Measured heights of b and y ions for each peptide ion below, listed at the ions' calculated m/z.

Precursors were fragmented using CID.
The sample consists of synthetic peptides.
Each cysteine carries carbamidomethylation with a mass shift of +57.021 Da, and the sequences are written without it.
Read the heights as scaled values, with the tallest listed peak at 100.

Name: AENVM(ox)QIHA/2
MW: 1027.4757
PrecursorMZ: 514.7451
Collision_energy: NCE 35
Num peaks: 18
201.087 20 b2
227.114 20 y2
234.632 1 y4++
308.150 1 y5++
315.130 19 b3
340.198 11 y3
357.684 5 y6++
414.705 100 y7++
468.257 25 y4
470.221 22 b8++
561.234 18 b5
615.292 98 y5
689.292 6 b6
714.360 30 y6
802.376 16 b7
828.403 64 y7
939.435 1 b8
957.446 1 y8

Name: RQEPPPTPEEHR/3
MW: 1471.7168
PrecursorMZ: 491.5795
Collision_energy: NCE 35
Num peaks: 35
156.593 2 y2++
175.119 5 y1
207.608 1 b3++
221.114 1 y3++
256.135 10 b4++
285.167 4 b2
285.635 4 y4++
304.661 33 b5++
312.178 23 y2
334.162 91 y5++
353.188 16 b6++
384.685 1 y6++
403.711 57 b7++
414.210 60 b3
433.212 2 y7++
441.220 9 y3
452.238 1 b8++
481.738 5 y8++
511.262 51 b4
516.759 1 b9++
530.265 23 y9++
570.263 15 y4
581.280 2 b10++
608.315 5 b5
649.810 4 b11++
658.815 1 y11++
667.316 100 y5
705.368 1 b6
768.363 9 y6
806.416 39 b7
865.416 9 y7
903.468 1 b8
962.469 1 y8
1032.511 1 b9
1161.553 1 b10

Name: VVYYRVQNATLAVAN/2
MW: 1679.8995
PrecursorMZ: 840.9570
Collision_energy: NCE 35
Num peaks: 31
303.166 1 y3
362.207 1 b3
374.203 2 y4
487.287 1 y5
525.271 1 b4
547.293 1 b9++
578.825 1 y11++
588.335 3 y6
597.817 1 b10++
654.359 10 b11++
659.372 3 y7
660.357 1 y12++
681.372 16 b5
689.878 91 b12++
739.412 100 b13++
741.889 3 y13++
773.415 1 y8
774.930 52 b14++
780.440 4 b6
791.423 1 y14++
901.474 1 y9
908.499 6 b7
1000.542 1 y10
1022.542 4 b8
1093.579 9 b9
1156.643 1 y11
1194.627 5 b10
1307.711 12 b11
1319.707 1 y12
1378.748 8 b12
1477.816 2 b13

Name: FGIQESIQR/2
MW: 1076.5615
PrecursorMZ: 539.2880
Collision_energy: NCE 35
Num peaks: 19
175.119 7 y1
205.097 8 b2
252.150 1 y4++
303.178 19 y2
318.181 16 b3
380.701 8 y6++
416.262 15 y3
437.243 40 y7++
446.240 20 b4
465.754 3 y8++
503.294 56 y4
575.282 13 b5
632.336 92 y5
662.314 4 b6
760.395 100 y6
775.398 5 b7
873.479 7 y7
903.457 9 b8
930.500 14 y8

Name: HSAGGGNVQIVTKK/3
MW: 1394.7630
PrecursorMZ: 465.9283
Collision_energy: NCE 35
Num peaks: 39
138.108 1 y2++
147.113 3 y1
225.098 12 b2
234.104 2 b6++
238.166 1 y4++
275.208 5 y2
291.125 4 b7++
294.708 4 y5++
296.135 2 b3
340.659 22 b8++
353.157 1 b4
358.737 9 y6++
376.255 9 y3
404.688 3 b9++
408.271 13 y7++
410.178 4 b5
461.230 5 b10++
475.324 26 y4
493.803 1 y9++
510.765 2 b11++
522.314 1 y10++
550.825 18 y11++
561.289 3 b12++
581.243 51 b7
586.343 60 y12++
588.408 40 y5
625.336 8 b13++
629.859 100 y13++
680.311 12 b8
716.466 29 y6
808.370 12 b9
815.535 1 y7
921.454 2 b10
929.578 1 y8
986.599 1 y9
1020.522 3 b11
1043.621 1 y10
1100.642 1 y11
1121.570 1 b12

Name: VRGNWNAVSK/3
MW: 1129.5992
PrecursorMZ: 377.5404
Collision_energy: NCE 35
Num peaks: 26
128.592 1 b2++
147.113 5 y1
157.103 1 b3++
167.110 1 y3++
202.629 4 y4++
214.124 3 b4++
234.145 59 y2
256.177 5 b2
259.650 10 y5++
307.164 29 b5++
313.198 1 b3
333.213 84 y3
352.690 16 y6++
364.185 100 b6++
399.704 43 b7++
404.250 96 y4
427.241 34 b4
438.222 3 y8++
449.238 6 b8++
492.754 7 b9++
516.273 3 y9++
518.293 28 y5
613.320 10 b5
704.373 1 y6
727.363 2 b6
798.401 2 b7